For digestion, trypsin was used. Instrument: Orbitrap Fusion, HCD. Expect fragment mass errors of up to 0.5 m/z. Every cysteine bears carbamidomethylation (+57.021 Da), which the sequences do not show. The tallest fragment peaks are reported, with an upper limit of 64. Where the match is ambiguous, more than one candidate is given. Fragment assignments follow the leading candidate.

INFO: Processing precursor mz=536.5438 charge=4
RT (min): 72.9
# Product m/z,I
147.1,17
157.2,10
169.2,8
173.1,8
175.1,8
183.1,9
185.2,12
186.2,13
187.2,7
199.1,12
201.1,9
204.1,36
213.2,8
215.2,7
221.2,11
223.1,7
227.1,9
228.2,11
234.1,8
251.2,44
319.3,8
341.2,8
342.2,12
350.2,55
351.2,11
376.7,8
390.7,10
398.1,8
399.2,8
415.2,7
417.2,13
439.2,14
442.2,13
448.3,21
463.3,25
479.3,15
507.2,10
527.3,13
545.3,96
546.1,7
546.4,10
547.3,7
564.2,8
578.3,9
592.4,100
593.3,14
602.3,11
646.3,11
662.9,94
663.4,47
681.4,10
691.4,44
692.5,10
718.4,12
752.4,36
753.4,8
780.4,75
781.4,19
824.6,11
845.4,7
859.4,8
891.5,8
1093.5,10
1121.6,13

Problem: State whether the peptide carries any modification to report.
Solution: No reportable modification.

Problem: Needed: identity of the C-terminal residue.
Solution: K, lysine.

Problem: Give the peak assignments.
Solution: y1 = 147.1; y2-H2O = 186.2; y2 = 204.1; a2 = 223.1; b2-NH3 = 234.1; b2 = 251.2; b3 = 350.2; y3 = 351.2; y4 = 448.3; b4 = 463.3; y5-H2O = 527.3; y5 = 545.3; b5 = 592.4; b5 isotope = 593.3; y13++ = 662.9; b6 = 691.4; b6 isotope = 692.5

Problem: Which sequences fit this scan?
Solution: LHVIEVQPGSRPEGVPPFGK [0.99]

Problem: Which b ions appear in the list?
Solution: b2, b3, b4, b5 and b6.